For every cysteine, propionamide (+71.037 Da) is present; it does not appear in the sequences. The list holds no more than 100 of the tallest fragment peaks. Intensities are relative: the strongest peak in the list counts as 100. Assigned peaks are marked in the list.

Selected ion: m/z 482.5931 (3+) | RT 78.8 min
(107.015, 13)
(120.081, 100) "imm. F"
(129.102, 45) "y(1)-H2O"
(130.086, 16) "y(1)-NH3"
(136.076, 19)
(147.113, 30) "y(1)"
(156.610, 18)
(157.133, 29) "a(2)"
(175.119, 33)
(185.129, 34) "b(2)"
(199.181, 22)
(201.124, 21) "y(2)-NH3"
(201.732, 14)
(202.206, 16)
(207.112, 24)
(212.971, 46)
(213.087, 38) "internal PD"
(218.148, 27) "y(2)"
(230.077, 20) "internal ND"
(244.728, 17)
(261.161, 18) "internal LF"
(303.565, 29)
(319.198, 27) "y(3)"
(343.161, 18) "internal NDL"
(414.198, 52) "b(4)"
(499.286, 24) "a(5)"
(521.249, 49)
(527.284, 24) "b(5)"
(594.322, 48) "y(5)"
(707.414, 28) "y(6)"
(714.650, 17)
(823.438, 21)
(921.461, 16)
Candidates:
- LANDLPDLFQTAK (confidence 99%)
Formula: C65H104N16O21
Theoretical neutral mass: 1444.7562 Da
Precursor mass error: +0.9 ppm
Matched intensity: 63%
Bonds covered: 8 of 12
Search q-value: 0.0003
Protein match: Tight junction protein 2 (TJP2, A0A3Q1NJS7)
Organism: Bos taurus
Observed mass: 1444.757 Da

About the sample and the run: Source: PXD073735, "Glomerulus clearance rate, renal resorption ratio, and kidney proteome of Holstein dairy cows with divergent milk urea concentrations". Source organism: Bos taurus. Sample details: strain: German Holstein; material: kidney cortex and medulla; medium: total mixed ration, 15% crude protein. The digest was prepared with trypsin. The spectra were recorded on Q Exactive HF.